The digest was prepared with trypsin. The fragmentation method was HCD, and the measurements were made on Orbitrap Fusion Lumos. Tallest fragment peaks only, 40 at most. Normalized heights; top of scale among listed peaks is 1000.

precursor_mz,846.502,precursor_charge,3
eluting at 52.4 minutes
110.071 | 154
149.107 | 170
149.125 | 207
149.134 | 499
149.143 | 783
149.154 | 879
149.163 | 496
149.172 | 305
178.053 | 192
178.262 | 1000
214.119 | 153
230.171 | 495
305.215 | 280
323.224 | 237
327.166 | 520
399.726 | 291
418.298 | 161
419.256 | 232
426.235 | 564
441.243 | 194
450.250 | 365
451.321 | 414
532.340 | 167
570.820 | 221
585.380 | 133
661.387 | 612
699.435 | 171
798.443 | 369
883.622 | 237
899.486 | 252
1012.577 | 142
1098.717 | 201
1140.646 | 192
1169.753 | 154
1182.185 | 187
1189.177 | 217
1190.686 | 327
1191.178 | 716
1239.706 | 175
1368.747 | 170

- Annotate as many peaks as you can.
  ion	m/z
y1 +K(+304.21)	451.321
y2 +K(+304.21)	883.622
y4 +SQ	1098.717
y5 +A	1169.753
y5++	585.380
y7++ +VE	699.435
b1 +(+304.21)-N	419.256
b2 +I	532.340
b3 +E	661.387
b4 +H	798.443
b4++	399.726
b5 +T	899.486
b5++	450.250
b6 +L	1012.577
b7++ +Q	570.820
b8 +V	1239.706
b9 +E	1368.747
b5-H2O++	441.243
immonium H	110.071
intact tag	305.215

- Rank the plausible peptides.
  (+304.21)-NIEHTLQVEASQK(+304.21)K(+304.21)
Assignment confidence: very high
Alternative assignments: n/a

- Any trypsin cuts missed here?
  1, on the C-terminal side of K13.

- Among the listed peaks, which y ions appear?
  y1, y2, y4, y5 and y7.

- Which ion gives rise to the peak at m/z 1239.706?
  That peak, m/z 1239.706, is b8: the first 8 residues (NIEHTLQV), charge 1+.